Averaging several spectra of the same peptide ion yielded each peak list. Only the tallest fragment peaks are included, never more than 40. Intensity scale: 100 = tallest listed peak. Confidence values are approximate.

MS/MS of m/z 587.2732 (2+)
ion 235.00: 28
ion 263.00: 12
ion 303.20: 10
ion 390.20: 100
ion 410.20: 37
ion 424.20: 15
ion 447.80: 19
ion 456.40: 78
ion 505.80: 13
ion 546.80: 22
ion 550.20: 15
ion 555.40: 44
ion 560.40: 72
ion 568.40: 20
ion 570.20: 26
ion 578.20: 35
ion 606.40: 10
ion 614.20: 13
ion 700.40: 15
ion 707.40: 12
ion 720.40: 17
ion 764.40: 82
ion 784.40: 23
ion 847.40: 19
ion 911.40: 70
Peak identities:
390.20,y3
764.40,y7
456.40,y8(2+)
560.40,y5
911.40,y8
410.20,b3
578.20,precursor-18(2+)
784.40,b7
614.20,b5
505.80,y9(2+)
707.40,y6
303.20,y2
Sequence: YVM(ox)GM(ox)GLSQR, 99%
Chemical formula: C48H80N14O16S2
Protein's organism: Danio rerio
Residues the ladder does not order: G6-L7, Q9-R10

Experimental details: In terms of species, the sample is from Danio rerio. Peptide fragmentation: CID. Fragment masses are of low resolution, good to about 0.5 m/z.